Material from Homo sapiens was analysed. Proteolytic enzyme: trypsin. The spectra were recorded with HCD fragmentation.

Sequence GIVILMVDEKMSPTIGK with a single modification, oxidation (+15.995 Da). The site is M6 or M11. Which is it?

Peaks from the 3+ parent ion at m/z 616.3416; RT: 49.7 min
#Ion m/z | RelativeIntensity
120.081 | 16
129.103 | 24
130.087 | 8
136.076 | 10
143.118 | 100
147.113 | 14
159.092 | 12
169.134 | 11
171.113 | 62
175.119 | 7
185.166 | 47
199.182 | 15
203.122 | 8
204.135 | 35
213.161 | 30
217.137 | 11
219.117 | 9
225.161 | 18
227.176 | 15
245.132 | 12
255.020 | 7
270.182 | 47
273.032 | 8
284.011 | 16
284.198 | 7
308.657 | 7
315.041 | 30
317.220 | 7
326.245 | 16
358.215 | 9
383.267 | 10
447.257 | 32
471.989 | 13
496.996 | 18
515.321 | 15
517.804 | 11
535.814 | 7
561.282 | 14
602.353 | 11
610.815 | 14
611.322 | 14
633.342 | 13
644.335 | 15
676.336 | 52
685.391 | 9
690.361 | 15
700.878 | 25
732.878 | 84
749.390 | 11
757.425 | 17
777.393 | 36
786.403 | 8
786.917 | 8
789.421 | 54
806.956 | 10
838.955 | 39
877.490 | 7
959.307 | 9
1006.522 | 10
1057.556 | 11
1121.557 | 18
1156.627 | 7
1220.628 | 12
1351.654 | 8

Assigned site M11: GIVILMVDEKM(ox)SPTIGK. What is seen for y10^2 at 561.282, y11^2 at 610.815 and y10 at 1121.557 fits M11 and does not fit M6.

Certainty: near certain, 99%
Peaks accounted for: 143.118: a2; 732.878: y13^2; 171.113: b2; 789.421: y14^2; 676.336: y12^2; 270.182: b3; 185.166: IV-CO internal; 838.955: y15^2; 204.135: y2; 213.161: IV internal; 700.878: y13-CH4SO^2; 129.103: y1-H2O; 1121.557: y10; 757.425: y14-CH4SO^2; 326.245: IVI internal; 227.176: IL internal; 515.321: y5; 199.182: IL-CO internal; 644.335: y12-CH4SO^2; 561.282: y10^2; 611.322: y11^2 iso1; 610.815: y11^2; 147.113: y1; 245.132: LM internal; 1220.628: y11; 602.353: y6; 1057.556: y10-CH4SO; 749.390: y7; 217.137: LM-CO internal; 806.956: y15-CH4SO^2; 1006.522: y9; 383.267: b4; 685.391: y7-CH4SO; 358.215: ILM internal; 130.087: y1-NH3; 1351.654: y12; 1156.627: y11-CH4SO; 877.490: y8; 317.220: y3